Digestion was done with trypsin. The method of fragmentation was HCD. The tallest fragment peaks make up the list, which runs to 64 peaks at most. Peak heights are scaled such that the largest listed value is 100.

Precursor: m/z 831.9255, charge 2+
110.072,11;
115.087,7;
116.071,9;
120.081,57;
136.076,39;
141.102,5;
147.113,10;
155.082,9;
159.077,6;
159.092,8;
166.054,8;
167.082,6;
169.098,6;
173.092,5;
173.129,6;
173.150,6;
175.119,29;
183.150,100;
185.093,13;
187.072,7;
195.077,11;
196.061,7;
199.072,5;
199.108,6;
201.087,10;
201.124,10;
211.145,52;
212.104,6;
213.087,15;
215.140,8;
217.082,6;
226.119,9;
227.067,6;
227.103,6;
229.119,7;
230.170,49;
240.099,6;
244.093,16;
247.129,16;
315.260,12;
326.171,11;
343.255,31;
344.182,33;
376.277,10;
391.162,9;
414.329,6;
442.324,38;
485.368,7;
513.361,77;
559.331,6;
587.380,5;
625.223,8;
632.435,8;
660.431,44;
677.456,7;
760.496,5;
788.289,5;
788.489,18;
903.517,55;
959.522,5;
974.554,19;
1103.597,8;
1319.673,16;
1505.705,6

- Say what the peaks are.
  183.150 [internal PI-CO] | 513.361 [b3] | 120.081 [Imm-F] | 903.517 [b6] | 211.145 [internal PI] | 230.170 [tag ion] | 660.431 [b4] | 442.324 [b2] | 344.182 [y3] | 343.255 [b1] | 974.554 [b7] | 788.489 [b5] | 1319.673 [b10] | 247.129 [y2] | 244.093 [internal QD] | 213.087 [internal DP] | 185.093 [internal DP-CO] | 315.260 [a1] | 326.171 [y3-H2O] | 201.087 [internal AE] | 391.162 [internal FQD] | 632.435 [a4] | 1103.597 [b8] | 229.119 [y2-H2O] | 485.368 [a3] | 187.072 [internal DA] | 217.082 [internal TD] | 159.077 [internal DA-CO] | 414.329 [a2] | 173.092 [internal AE-CO] | 199.072 [internal TD-H2O] | 760.496 [a5]

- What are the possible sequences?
  [TMT6plex]-IVAFQDAETDPID
Confidence: 0.99

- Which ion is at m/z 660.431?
  That peak, m/z 660.431, is b4: the first 4 residues (IVAF), charge 1+.

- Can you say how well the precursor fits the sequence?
  Calculation gives m/z 831.9248, hence an error of +0.8 ppm.